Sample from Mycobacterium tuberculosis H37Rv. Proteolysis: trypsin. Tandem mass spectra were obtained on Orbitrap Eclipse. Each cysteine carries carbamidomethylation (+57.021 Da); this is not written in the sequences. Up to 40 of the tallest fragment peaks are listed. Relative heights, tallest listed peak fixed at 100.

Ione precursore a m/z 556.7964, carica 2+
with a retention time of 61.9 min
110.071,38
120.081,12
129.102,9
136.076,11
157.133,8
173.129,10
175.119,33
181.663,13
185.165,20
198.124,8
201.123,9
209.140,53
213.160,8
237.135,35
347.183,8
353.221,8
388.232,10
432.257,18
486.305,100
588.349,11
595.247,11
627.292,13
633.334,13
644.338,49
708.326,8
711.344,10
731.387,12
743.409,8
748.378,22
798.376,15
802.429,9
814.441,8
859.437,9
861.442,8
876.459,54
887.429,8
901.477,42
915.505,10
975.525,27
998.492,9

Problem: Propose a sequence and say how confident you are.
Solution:
  HVQFDPLTR (98%)

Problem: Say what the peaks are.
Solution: 110.071 is immonium H, 120.081 is immonium F, 175.119 is y1, 209.140 is a2, 237.135 is b2, 347.183 is b3-H2O, 486.305 is y4, 627.292 is b5, 859.437 is y7-NH3, 876.459 is y7, 975.525 is y8
Probable co-eluting peptide: VLSAVPDSGLR (2+), giving 213.160 is b2, 432.257 is y4, 644.338 is y6, 743.409 is y7, 814.441 is y8, 901.477 is y9